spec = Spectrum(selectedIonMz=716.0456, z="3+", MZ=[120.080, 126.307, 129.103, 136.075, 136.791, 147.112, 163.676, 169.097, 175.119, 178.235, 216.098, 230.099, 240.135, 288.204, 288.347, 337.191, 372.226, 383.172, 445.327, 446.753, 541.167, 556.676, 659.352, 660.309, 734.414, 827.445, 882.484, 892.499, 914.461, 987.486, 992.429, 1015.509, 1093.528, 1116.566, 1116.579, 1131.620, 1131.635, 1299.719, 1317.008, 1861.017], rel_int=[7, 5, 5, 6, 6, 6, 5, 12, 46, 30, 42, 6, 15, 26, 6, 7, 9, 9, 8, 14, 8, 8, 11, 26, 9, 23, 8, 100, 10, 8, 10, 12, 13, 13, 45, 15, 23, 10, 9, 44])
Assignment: MGPPPGAAPAPAPAAPAAVHELR
Confidence in the match: 0.90
Modifications: none; Chemical formula: C96H152N28O26S; Calculated mass: 2145.1153 Da; Error: -0.2 ppm; Share of listed intensity explained: 47%; Bond coverage: 8 of 22; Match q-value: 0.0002
Fragment matches:
175.119 y1 +R
288.204 y2 +L
892.499 y8
446.753 y8++
1131.620 y11 +PAA
1299.719 y13 +PA
734.414 y15++ +PA
882.484 y19++
1861.017 y20 +P
383.172 b4
1015.509 b12
169.097 int(AP)
240.135 int(AAP)

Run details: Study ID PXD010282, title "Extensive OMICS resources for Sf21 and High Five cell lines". Species listed for the study: Spodoptera frugiperda and Trichoplusia ni. Experimental condition: strain: High Five; material: cells; extract: tryptic peptides, high pH reversed-phase prefractionated; method: MaxQuant Andromeda peak list, HCD FTMS. Digestion of the proteins employed trypsin. Note that fragments of known charge are reported as if singly charged.